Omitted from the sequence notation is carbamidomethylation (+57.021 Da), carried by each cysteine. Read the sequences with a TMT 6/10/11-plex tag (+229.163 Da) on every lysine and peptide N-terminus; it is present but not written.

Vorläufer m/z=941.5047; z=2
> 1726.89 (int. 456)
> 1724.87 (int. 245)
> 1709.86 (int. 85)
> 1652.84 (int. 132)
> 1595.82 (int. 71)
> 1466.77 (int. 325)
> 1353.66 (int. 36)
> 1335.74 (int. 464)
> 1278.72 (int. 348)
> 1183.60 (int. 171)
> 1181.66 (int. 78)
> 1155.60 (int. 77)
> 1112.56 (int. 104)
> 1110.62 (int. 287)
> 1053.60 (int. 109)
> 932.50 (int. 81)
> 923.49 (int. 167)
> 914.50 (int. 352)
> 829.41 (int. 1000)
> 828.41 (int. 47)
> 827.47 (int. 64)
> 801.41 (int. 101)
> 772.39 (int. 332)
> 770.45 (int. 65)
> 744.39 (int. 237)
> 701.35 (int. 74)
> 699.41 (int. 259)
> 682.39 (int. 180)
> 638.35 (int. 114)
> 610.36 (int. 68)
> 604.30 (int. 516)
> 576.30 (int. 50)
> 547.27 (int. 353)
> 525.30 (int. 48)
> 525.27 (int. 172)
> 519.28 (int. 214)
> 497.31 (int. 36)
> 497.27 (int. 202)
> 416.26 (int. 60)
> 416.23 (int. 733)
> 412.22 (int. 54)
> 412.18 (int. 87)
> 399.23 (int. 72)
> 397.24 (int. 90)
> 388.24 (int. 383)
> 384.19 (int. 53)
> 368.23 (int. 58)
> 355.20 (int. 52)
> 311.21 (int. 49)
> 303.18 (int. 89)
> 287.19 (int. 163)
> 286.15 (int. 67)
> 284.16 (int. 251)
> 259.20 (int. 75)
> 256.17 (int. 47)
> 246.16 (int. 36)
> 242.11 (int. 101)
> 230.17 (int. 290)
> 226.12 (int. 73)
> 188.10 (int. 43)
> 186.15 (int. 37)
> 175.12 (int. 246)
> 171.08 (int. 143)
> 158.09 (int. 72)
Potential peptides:
1. GEMGPAGIP[Oxidation]GAP[Oxidation]GLIGAR | 0.75
Neutral mass: 1880.995 Da
Fragment matches:
y1-NH3: 158.09
int. P[Oxidation]G: 171.08
y1: 175.12
int. GPA: 226.12
cleaved tag: 230.17
int. P[Oxidation]GA: 242.11
y2: 246.16
a1: 259.20
int. GIP[Oxidation]: 284.16
y3-NH3: 286.15
b1: 287.19
y3: 303.18
int. AGIP[Oxidation]: 355.20
a2: 388.24
int. P[Oxidation]GLI: 397.24
y4-NH3: 399.23
int. P[Oxidation]GAP[Oxidation]G: 412.18
b2: 416.23
y4: 416.26
a3: 519.28
int. P[Oxidation]GAP[Oxidation]GL: 525.27
int. P[Oxidation]GLIGA: 525.30
b3: 547.27
a4: 576.30
b4: 604.30
y7-NH3: 682.39
y7: 699.41
b5: 701.35
a6: 744.39
y8: 770.45
b6: 772.39
a7: 801.41
y9: 827.47
b7: 829.41
y10-NH3: 923.49
precursor-H2O^2+: 932.50
y11: 1053.60
y12: 1110.62
b10: 1112.56
a11: 1155.60
y13: 1181.66
b11: 1183.60
y14: 1278.72
y15: 1335.74
b13: 1353.66
y17: 1595.82

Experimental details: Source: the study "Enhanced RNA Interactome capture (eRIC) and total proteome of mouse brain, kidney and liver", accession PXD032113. Sample from Mus musculus. Recorded for this sample: strain: C57BL/6J; genotype: wild type. Protein cleavage by trypsin. What were the spectra measured on? Orbitrap Fusion Lumos.